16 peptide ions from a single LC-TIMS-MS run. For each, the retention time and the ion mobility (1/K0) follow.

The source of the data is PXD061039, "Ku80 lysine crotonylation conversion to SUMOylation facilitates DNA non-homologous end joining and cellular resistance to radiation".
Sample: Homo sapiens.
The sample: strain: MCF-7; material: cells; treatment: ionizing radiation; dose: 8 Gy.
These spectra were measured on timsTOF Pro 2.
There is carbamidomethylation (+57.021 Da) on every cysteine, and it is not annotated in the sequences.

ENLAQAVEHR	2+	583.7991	9.8	0.907
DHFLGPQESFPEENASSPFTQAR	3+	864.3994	49.7	0.971
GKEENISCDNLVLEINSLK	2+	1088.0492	54.1	1.227
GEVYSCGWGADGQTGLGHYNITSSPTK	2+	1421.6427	40.9	1.338
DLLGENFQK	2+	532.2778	31.4	0.877
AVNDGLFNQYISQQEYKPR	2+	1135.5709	44.0	1.339
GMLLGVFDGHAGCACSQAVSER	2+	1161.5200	44.4	1.288
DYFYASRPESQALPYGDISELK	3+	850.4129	57.5	0.990
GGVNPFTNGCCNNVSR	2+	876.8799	20.4	1.089
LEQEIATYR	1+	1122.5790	15.0	1.056
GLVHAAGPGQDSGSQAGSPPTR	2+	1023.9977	8.6	1.163
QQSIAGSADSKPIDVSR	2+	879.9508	13.1	1.140
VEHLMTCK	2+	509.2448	2.5	0.857
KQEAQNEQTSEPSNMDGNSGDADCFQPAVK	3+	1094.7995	20.8	1.026
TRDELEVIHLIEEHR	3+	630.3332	41.1	0.901
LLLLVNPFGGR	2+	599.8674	74.3	0.924